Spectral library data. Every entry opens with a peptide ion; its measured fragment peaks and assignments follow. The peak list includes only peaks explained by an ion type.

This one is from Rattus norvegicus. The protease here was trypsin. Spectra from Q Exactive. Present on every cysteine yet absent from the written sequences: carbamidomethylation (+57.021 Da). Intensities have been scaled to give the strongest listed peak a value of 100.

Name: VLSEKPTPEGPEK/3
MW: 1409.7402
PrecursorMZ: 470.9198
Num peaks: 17
129.102 100 y1-H2O
130.086 8 y1-NH3
147.112 10 y1
185.164 50 a2
187.108 9 y3++
189.086 6 int SE-CO
213.158 12 b2
217.082 4 int SE
258.143 5 y2-H2O
373.209 5 y3
430.228 17 y4
491.767 5 y9++
599.799 6 y11++
656.322 32 y6
757.373 5 y7
836.409 6 y8-H2O
854.431 46 y8
Assignment confidence: confident, 99%

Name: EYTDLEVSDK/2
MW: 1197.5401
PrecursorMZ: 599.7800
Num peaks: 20
129.103 41 y1-H2O
130.087 20 y1-NH3
136.075 72 immonium Y
147.113 40 y1
201.123 16 int DL-CO
217.080 24 int TD
229.117 12 int DL
262.141 27 y2
265.117 100 a2
275.100 24 b2-H2O
349.172 90 y3
358.162 14 int DLE
376.149 16 b3-H2O
448.241 55 y4
459.207 16 int TDLE
491.182 21 b4-H2O
559.269 18 y5-H2O
577.284 51 y5
690.362 44 y6
906.435 66 y8
Assignment confidence: probable, 90%

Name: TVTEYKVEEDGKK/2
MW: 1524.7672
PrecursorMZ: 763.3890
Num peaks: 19
129.103 49 y1-H2O
130.086 11 y1-NH3
136.075 56 immonium Y
147.113 18 y1
173.128 100 a2
186.122 9 int GK
201.122 44 b2
231.097 18 int TE
292.165 14 int YK
302.171 12 b3
332.228 20 y3
413.201 12 b4-H2O
431.212 8 b4
576.297 10 y5
705.333 15 y6
804.407 29 y7
932.503 22 y8
1095.565 20 y9
1325.656 33 y11
Assignment confidence: confident, 99%

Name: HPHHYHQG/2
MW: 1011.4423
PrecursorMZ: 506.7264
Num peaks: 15
186.086 25 y2-H2O
187.070 23 y2-NH3
204.096 9 y2
235.118 100 b2
273.132 8 int HY-CO
301.127 25 int HY
324.129 7 y3-NH3
341.153 15 y3
354.169 44 b3-H2O
372.173 10 b3
535.239 7 int PHHY
641.277 30 y5
672.293 13 b5
778.328 14 y6
875.383 9 y7
Assignment confidence: confident, 98%